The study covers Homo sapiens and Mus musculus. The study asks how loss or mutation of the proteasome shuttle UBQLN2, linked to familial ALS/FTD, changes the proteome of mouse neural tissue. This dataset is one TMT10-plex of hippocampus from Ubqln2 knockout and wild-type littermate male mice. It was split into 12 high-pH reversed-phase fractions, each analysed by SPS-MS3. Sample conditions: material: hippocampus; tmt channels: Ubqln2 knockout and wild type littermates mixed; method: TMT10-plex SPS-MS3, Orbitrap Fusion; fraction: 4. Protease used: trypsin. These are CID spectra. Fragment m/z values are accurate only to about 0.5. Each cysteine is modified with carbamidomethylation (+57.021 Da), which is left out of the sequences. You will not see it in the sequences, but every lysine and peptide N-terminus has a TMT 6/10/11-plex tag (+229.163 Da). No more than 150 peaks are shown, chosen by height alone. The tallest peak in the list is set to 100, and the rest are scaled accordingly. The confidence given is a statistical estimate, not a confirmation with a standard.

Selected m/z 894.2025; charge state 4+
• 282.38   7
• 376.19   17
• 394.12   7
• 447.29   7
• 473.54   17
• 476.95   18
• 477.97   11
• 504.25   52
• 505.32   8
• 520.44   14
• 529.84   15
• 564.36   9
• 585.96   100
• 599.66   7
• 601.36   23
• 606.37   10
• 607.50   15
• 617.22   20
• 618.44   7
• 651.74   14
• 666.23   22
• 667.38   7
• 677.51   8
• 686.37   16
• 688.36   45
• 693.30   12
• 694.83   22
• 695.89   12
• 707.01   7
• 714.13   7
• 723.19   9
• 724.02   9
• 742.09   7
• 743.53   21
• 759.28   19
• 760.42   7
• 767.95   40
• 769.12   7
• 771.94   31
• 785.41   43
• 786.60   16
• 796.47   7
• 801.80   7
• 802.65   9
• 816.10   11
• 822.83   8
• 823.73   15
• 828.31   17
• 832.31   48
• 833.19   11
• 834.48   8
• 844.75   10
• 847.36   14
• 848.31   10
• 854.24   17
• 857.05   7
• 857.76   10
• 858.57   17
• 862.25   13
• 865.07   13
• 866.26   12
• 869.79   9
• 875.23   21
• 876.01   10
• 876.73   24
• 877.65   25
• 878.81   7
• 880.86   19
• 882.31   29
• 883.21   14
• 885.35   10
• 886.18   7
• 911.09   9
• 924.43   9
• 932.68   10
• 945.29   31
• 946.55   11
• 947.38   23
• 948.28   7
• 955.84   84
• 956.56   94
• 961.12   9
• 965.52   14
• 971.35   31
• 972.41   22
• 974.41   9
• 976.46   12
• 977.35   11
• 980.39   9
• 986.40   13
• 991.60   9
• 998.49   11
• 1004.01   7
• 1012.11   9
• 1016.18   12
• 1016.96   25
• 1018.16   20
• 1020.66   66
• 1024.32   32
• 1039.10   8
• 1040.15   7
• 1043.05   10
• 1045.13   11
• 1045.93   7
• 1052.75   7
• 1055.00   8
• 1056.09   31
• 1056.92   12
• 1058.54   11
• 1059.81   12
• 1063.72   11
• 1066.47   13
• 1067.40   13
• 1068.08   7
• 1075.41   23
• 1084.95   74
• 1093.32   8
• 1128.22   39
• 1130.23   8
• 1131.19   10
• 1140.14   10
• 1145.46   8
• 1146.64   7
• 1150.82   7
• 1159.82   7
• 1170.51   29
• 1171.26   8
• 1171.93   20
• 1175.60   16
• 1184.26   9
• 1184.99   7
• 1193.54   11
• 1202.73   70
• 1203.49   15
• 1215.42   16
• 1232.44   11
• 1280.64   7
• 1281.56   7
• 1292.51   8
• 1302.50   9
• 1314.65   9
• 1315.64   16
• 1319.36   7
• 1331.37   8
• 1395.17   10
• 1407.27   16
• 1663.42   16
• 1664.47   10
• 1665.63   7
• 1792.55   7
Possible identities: {"AATQSPSVSSSSSGAEPSALGGGGGSPGACPALGAK": "99%"}
Modified residues: only the fixed ones; Elemental formula: C142[13C]8H247N41[15N]2O55S; Calculated monoisotopic mass: 3572.7782 Da; Mass error: +0.7 ppm; Matched intensity: 41%; Cleavages seen: 20 of 35; Protein match: Reticulon-3 (Rtn3, Q9ES97); Measured neutral mass: 3572.781 Da; Residues whose order the peaks leave open: A1-Q4, S5-V8, P17-S18, A19-L20, G25-S26, P27-A29, C30-A32
Ion assignments: 376.19 is y(1); 447.29 is y(2); 504.25 is y(3); 505.32 is y(3) 13C; 585.96 is y(10)^2+; 601.36 is b(4); 617.22 is y(4); 688.36 is y(5) or b(5); 743.53 is y(15)^2+; 767.95 is b(15)^2+; 771.94 is y(16)^2+; 785.41 is y(6) or b(6); 832.31 is b(16)^2+; 924.43 is b(18)^2+; 945.29 is y(7); 955.84 is y(20)^2+; 971.35 is b(8); 972.41 is b(8) 13C; 998.49 is y(8)-H2O; 1020.66 is y(21)^2+; 1045.13 is b(21)^2+; 1056.09 is y(22)^2+; 1058.54 is b(9); 1084.95 is y(23)^2+; 1128.22 is y(24)^2+; 1145.46 is b(10); 1146.64 is b(10) 13C; 1170.51 is y(10); 1202.73 is b(26)^2+; 1232.44 is b(11); 1302.50 is y(28)^2+ or b(12)-NH3; 1314.65 is y(12); 1395.17 is y(30)^2+ or b(30)^2+